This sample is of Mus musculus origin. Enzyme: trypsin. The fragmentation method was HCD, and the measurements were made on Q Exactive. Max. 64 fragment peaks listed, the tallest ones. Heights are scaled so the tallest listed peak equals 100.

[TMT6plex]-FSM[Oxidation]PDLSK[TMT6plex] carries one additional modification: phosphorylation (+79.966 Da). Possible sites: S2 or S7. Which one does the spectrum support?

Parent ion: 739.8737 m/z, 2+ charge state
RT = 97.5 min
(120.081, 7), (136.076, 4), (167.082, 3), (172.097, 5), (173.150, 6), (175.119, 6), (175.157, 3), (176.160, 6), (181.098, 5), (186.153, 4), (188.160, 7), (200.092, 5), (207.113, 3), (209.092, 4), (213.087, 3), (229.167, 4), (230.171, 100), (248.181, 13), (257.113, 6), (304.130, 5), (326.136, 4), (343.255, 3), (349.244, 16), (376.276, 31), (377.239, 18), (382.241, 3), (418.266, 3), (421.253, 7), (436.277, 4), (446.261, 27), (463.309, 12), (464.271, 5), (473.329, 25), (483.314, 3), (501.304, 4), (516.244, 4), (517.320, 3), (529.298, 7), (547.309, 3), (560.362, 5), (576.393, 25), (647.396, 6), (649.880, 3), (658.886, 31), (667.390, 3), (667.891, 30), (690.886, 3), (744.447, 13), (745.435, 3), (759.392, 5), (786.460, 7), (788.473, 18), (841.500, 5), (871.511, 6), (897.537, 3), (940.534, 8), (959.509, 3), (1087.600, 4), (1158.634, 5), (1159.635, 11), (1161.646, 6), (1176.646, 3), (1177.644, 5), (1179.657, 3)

The fragment evidence, y2 at 463.309, y3 at 576.393 and y5 at 788.473, agrees with S2 but not with S7. The site is S2: [TMT6plex]-FS[Phospho]M[Oxidation]PDLSK[TMT6plex].

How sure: very strong
Annotation:
376.276 → y1
463.309 → y2
576.393 → y3
788.473 → y5
377.239 → b1
871.511 → y6-CH4SO
446.261 → b2-H3PO4
349.244 → a1
516.244 → a2
690.886 → prec-H3PO4(2+)
120.081 → F immonium
230.171 → cleaved tag